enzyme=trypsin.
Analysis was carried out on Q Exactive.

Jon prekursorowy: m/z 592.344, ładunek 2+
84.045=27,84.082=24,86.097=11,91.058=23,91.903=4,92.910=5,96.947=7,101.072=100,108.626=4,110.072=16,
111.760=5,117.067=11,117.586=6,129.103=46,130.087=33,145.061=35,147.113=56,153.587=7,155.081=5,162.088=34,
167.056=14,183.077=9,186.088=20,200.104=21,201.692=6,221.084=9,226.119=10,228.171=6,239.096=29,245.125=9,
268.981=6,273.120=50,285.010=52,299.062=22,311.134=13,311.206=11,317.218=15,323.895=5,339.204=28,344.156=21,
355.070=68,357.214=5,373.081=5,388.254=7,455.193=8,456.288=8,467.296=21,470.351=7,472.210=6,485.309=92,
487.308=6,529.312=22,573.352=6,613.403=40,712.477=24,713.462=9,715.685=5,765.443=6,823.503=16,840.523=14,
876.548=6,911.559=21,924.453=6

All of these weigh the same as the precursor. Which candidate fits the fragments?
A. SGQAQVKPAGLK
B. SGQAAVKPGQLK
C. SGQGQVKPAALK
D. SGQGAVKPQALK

A, which is SGQAQVKPAGLK. Per candidate, the matched b and y ions number 13 for A, 8 for B, 5 for C and 5 for D.

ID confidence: 99%
Annotation:
* 147.113 = y1
* 317.218 = y3
* 388.254 = y4
* 485.309 = y5
* 613.403 = y6
* 712.477 = y7
* 840.523 = y8
* 911.559 = y9
* 456.288 = y9 2+
* 145.061 = b2
* 273.120 = b3
* 344.156 = b4
* 472.210 = b5
* 129.103 = y1-H2O
* 130.087 = y1-NH3
* 823.503 = y8-NH3
* 455.193 = b5-NH3
* 117.067 = a2
* 245.125 = a3
* 226.119 = internal-PAG
* 339.204 = internal-PAGL
* 84.045 = imm Q-NH3
* 84.082 = imm K-NH3
* 86.097 = imm L/I
* 101.072 = imm Q